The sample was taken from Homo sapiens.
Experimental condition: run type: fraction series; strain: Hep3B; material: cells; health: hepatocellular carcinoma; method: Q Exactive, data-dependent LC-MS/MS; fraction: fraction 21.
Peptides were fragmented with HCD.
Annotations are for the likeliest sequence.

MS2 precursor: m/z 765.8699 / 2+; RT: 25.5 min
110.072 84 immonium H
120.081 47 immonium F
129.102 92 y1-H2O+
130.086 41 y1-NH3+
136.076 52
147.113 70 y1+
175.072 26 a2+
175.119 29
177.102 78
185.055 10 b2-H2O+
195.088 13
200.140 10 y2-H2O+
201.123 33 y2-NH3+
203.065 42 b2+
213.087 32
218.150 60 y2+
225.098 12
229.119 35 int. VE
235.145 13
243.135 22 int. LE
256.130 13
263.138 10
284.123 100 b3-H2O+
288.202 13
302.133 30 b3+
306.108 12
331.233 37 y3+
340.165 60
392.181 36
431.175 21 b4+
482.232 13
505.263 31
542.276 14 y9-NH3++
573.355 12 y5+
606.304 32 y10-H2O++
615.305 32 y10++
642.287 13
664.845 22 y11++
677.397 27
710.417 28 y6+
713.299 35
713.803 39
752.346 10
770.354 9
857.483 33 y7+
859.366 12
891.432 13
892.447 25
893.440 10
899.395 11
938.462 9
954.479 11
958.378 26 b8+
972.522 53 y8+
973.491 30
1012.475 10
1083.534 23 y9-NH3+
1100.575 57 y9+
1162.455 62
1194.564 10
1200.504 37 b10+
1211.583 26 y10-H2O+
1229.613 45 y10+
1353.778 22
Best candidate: DSVEQDFHLEIAK - 90%
Modifications: none; Formula: C67H103N17O24; Calculated mass: 1529.7362 Da; Intensity explained: 61%; Bond coverage: 10 of 12; Taxon: Homo sapiens; Observed mass: 1529.725 Da; Order taken from the database: D1-S2, L9-E10